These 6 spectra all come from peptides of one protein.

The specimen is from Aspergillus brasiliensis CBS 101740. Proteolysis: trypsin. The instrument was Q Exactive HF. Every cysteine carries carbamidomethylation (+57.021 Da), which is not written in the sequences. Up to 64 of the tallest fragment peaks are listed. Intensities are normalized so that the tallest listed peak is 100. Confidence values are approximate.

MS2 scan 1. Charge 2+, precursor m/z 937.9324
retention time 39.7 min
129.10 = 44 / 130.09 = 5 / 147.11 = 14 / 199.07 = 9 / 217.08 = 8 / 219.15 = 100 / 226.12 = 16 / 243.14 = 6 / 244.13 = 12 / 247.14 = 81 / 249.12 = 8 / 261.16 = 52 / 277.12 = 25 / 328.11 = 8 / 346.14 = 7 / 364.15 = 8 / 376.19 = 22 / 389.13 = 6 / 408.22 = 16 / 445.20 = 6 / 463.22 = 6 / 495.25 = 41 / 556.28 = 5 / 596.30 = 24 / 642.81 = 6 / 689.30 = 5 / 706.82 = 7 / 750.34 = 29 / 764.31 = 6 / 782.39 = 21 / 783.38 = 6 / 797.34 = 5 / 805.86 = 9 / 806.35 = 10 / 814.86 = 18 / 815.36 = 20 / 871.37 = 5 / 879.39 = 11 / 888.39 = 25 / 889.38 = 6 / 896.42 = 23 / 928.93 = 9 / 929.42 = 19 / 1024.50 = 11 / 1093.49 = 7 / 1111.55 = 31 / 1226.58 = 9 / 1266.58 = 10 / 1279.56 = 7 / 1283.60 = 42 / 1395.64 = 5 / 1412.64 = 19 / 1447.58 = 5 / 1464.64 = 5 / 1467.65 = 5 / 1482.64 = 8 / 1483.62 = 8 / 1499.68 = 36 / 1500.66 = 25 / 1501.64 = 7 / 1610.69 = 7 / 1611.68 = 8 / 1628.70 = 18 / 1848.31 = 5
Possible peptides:
1. VFESEGDSKNWTSFNK (99%)
Marked peaks: 129.10 -> y1-H2O, 130.09 -> y1-NH3, 147.11 -> y1, 199.07 -> int(ES-H2O), 217.08 -> int(ES), 219.15 -> a2, 243.14 -> y2-H2O, 244.13 -> y2-NH3, 247.14 -> b2, 249.12 -> int(FE-CO), 261.16 -> y2, 277.12 -> int(FE), 364.15 -> int(FES), 376.19 -> b3, 389.13 -> int(SEGD), 408.22 -> y3, 445.20 -> b4-H2O, 463.22 -> b4, 495.25 -> y4, 556.28 -> y9++, 596.30 -> y5, 706.82 -> y12++, 750.34 -> y13++, 764.31 -> b7, 782.39 -> y6, 805.86 -> y14-H2O++, 806.35 -> y14-NH3++, 814.86 -> y14++, 815.36 -> y14++ 13C, 879.39 -> y7-NH3, 888.39 -> y15++, 896.42 -> y7, 928.93 -> precursor-H2O++, 929.42 -> precursor-NH3++, 1093.49 -> b10, 1111.55 -> y9, 1226.58 -> y10, 1266.58 -> y11-NH3, 1279.56 -> b11, 1283.60 -> y11, 1395.64 -> y12-NH3, 1412.64 -> y12, 1467.65 -> b13, 1482.64 -> y13-NH3, 1499.68 -> y13, 1610.69 -> y14-H2O, 1611.68 -> y14-NH3, 1628.70 -> y14

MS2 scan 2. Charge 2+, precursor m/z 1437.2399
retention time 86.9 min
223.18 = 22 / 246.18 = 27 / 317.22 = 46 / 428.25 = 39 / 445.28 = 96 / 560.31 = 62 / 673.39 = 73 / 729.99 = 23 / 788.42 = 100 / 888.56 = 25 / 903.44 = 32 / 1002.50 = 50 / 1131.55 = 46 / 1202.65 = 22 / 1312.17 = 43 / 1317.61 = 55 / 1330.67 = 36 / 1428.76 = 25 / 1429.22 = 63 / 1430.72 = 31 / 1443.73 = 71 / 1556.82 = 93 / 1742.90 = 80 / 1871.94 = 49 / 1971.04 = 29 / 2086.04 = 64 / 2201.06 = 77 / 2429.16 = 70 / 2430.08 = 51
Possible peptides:
1. YSPIVQELRDELLWEVDDLDQAVK (90%)
Marked peaks: 246.18 -> y2, 317.22 -> y3, 428.25 -> y4-NH3, 445.28 -> y4, 560.31 -> b5, 673.39 -> y6, 788.42 -> y7, 903.44 -> y8, 1002.50 -> y9, 1131.55 -> y10, 1312.17 -> y22++, 1317.61 -> y11, 1330.67 -> b11, 1430.72 -> y12, 1443.73 -> b12, 1556.82 -> b13, 1742.90 -> b14, 1871.94 -> b15, 1971.04 -> b16, 2086.04 -> b17, 2201.06 -> b18, 2429.16 -> b20

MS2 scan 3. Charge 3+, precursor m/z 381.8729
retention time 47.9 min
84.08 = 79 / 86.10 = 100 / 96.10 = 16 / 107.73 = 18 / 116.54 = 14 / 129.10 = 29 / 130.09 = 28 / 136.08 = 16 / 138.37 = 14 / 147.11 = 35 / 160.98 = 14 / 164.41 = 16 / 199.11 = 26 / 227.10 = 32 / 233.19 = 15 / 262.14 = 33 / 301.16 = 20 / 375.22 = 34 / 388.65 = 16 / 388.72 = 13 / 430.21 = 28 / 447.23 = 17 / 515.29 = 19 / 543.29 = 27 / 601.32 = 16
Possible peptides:
1. KWDIPELDK (99%)
Marked peaks: 84.08 -> immonium K-NH3, 86.10 -> immonium L/I, 129.10 -> y1-H2O, 130.09 -> y1-NH3, 147.11 -> y1, 199.11 -> int(PE-CO), 227.10 -> int(PE), 262.14 -> y2, 301.16 -> y5++, 375.22 -> y3, 430.21 -> b3, 515.29 -> a4, 543.29 -> b4, 601.32 -> y5

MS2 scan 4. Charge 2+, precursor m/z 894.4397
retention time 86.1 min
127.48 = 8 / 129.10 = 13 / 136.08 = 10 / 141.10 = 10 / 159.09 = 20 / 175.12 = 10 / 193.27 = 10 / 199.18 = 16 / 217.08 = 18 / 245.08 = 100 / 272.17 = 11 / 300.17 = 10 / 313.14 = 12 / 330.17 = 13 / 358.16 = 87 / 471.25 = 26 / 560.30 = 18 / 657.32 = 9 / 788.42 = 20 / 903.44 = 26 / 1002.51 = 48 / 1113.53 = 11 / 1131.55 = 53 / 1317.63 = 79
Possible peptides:
1. DELLWEVDDLDQAVK (99%)
Marked peaks: 129.10 -> y1-H2O, 159.09 -> immonium W, 217.08 -> a2, 245.08 -> b2, 272.17 -> int(LW-CO), 300.17 -> int(LW), 330.17 -> a3, 358.16 -> b3, 471.25 -> b4, 560.30 -> y5, 657.32 -> b5, 788.42 -> y7, 903.44 -> y8, 1002.51 -> y9, 1113.53 -> y10-H2O, 1131.55 -> y10, 1317.63 -> y11

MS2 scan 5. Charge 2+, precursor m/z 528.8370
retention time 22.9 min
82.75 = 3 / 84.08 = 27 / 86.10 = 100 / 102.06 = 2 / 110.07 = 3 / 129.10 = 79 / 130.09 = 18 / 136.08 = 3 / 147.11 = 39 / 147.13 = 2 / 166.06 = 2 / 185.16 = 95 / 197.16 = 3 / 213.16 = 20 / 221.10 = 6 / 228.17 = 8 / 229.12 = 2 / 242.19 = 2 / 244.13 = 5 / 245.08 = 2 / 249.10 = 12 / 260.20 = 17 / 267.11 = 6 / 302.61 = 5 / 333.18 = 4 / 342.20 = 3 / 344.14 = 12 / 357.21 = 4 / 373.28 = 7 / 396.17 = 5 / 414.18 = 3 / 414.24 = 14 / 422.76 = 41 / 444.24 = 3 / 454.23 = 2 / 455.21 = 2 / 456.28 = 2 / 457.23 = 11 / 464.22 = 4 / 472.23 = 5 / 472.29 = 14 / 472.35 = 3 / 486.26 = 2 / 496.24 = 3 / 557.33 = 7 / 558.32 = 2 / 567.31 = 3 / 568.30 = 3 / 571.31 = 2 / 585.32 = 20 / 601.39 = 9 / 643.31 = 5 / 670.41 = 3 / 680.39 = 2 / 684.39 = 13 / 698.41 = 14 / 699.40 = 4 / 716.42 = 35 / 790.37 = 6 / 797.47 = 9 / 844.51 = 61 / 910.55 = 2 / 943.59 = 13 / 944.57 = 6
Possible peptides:
1. IVKDEVILK (99%)
Marked peaks: 84.08 -> immonium K-NH3, 86.10 -> immonium L/I, 102.06 -> immonium E, 129.10 -> y1-H2O, 130.09 -> y1-NH3, 147.11 -> y1, 185.16 -> a2, 213.16 -> b2, 228.17 -> int(VK), 229.12 -> int(EV), 242.19 -> y2-H2O, 244.13 -> int(KD), 245.08 -> int(DE), 260.20 -> y2, 342.20 -> int(EVI), 344.14 -> int(DEV), 373.28 -> y3, 414.24 -> y7-NH3++, 422.76 -> y7++, 456.28 -> b4, 457.23 -> int(DEVI), 472.29 -> y8++, 472.35 -> y4, 557.33 -> a5, 567.31 -> b5-H2O, 568.30 -> b5-NH3, 585.32 -> b5, 601.39 -> y5, 684.39 -> b6, 698.41 -> y6-H2O, 716.42 -> y6, 797.47 -> b7, 844.51 -> y7, 943.59 -> y8

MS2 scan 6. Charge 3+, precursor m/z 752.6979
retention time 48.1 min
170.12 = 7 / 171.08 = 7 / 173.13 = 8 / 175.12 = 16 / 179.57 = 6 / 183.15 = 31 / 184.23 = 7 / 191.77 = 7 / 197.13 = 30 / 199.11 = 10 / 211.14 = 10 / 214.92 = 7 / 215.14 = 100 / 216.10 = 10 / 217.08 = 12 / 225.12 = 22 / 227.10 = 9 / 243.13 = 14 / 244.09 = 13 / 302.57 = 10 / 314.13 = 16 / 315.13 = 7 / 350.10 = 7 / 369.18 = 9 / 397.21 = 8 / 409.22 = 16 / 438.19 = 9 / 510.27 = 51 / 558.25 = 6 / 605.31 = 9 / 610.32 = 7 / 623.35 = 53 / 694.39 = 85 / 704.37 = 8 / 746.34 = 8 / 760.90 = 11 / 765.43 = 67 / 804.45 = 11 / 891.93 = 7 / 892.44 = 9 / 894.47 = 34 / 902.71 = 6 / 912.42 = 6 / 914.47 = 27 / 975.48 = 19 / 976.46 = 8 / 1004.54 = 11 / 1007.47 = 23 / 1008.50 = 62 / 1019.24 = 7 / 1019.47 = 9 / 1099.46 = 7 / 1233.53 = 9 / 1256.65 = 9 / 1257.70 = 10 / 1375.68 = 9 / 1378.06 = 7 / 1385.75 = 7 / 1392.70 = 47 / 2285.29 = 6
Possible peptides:
1. EIGSSM(+15.99)DKPSSINEAAITSFR (99%)
Marked peaks: 175.12 -> y1, 215.14 -> a2, 216.10 -> int(NE-CO), 225.12 -> b2-H2O, 243.13 -> b2, 244.09 -> int(NE), 315.13 -> int(NEA), 350.10 -> int(SM(+15.99)D), 369.18 -> b4-H2O, 409.22 -> y3, 510.27 -> y4, 623.35 -> y5, 694.39 -> y6, 746.34 -> b14++, 760.90 -> y14++, 765.43 -> y7, 891.93 -> y16++, 892.44 -> y16++ 13C, 894.47 -> y8, 975.48 -> y19-CH4SO++, 1007.47 -> y19++, 1008.50 -> y9, 1375.68 -> y13-NH3, 1392.70 -> y13

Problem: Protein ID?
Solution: Phosphatidylserine decarboxylase (ASPBRDRAFT_49221, A0A1L9U396).

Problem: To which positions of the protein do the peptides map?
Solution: YSPIVQELRDELLWEVDDLDQAVK (4-27), DELLWEVDDLDQAVK (13-27), KWDIPELDK (31-39), EIGSSMDKPSSINEAAITSFR (115-135), VFESEGDSKNWTSFNK (142-157), IVKDEVILK (207-215).

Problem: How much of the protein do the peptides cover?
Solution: 18% coverage, from 79 of 437 residues.